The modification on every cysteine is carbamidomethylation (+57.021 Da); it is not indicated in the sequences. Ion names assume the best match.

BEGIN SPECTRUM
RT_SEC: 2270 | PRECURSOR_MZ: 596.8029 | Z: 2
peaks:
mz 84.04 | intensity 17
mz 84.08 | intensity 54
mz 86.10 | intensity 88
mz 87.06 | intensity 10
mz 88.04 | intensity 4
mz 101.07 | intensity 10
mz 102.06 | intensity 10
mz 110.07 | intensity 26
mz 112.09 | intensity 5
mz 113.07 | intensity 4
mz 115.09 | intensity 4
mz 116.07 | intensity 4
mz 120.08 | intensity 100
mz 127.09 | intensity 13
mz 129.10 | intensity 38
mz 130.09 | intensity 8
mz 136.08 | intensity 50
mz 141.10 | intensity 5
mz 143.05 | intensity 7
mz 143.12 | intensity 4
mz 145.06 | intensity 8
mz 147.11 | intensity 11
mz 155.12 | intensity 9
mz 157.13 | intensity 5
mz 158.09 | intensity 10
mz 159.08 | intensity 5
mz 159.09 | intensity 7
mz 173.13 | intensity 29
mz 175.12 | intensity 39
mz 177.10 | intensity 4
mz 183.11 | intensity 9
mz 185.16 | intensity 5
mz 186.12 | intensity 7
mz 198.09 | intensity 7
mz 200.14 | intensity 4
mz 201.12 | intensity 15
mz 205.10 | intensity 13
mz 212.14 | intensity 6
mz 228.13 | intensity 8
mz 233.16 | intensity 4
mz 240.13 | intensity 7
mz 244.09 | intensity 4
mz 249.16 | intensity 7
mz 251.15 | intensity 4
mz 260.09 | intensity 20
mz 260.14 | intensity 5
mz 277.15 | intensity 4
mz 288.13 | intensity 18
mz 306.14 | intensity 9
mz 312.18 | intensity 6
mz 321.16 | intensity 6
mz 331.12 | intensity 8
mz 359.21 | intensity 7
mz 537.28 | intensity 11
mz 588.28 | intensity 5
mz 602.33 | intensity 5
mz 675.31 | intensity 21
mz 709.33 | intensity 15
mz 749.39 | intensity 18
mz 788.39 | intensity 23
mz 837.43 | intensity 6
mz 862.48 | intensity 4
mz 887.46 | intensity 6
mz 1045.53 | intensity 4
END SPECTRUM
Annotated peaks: imm L/I (86.10) | imm R-NH3 (112.09) | imm F (120.08) | imm Y (136.08) | y_1-NH3 (158.09) | int. GT (159.08) | int. TV-CO (173.13) | y_1 (175.12) | a_2 (177.10) | int. TV-H2O (183.11) | int. TV (201.12) | b_2 (205.10) | b_3-H2O (288.13) | b_3 (306.14) | y_2-NH3 (321.16) | y_4 (588.28) | y_5 (675.31) | y_6 (788.39) | y_7 (887.46) | y_9 (1045.53)
Call: FGTVISSYYR (99%)
Modifications: none | Formula: C56H81N13O16 | Theoretical neutral mass: 1191.5924 Da | Mass error: -1.0 ppm | Bonds covered: 7 of 9 | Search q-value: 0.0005 | Residues whose order the peaks leave open: S7-Y9

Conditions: Digestion enzyme: trypsin. The data were collected using HCD fragmentation.